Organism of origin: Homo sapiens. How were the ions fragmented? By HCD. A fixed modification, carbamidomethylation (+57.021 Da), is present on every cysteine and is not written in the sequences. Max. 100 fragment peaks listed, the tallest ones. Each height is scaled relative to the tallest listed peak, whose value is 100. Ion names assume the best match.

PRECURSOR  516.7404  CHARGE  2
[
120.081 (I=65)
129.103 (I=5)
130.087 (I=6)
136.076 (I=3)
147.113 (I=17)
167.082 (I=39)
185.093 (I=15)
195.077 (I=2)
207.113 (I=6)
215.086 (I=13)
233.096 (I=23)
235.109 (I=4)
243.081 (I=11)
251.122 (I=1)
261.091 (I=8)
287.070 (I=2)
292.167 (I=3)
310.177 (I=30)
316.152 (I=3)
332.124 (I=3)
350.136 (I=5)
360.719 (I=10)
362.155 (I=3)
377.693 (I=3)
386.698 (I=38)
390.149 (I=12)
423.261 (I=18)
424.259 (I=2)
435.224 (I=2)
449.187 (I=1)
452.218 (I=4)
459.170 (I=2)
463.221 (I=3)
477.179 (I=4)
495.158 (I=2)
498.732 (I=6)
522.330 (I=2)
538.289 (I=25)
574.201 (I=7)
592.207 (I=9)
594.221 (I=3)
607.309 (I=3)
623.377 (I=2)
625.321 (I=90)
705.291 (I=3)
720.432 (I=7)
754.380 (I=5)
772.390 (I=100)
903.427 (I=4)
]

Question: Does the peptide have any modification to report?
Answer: No, none.

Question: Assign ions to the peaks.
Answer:
y(1) +K: 147.113
y(2) +Y: 310.177
y(3) +I: 423.261
y(4) +D: 538.289
y(5) +S: 625.321
y(6) +F: 772.390
y(6)++: 386.698
y(7) +M: 903.427
y(7)++: 452.218
b(2) +EM: 261.091
y(1)-H2O: 129.103
y(1)-NH3: 130.087
y(2)-H2O: 292.167
y(5)-H2O: 607.309
y(6)-H2O: 754.380
y(6)-H2O++: 377.693
b(2)-H2O: 243.081
b(3)-H2O: 390.149
b(4)-H2O: 477.179
b(5)-H2O: 592.207
b(6)-H2O: 705.291
a(2): 233.096
internal FS-CO: 207.113
internal FS: 235.109
internal SDI: 316.152
internal FSD-H2O: 332.124
internal FSD: 350.136
internal FSDI: 463.221
imm. F: 120.081
imm. Y: 136.076

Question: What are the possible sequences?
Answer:
#1 EMFSDIYK (0.99)

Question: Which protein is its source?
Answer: Translationally-controlled tumor protein (TPT1, P13693), residues 12 to 19; number of other genes with the same peptide: 1.

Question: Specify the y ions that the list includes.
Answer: y1, y2, y3, y4, y5, y6 and y7.

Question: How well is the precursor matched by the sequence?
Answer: Calc. m/z 516.7390, error +2.8 ppm.

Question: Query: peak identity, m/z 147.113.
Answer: The signal at m/z 147.113 corresponds to y(1), namely the last residue (K), charge 1+.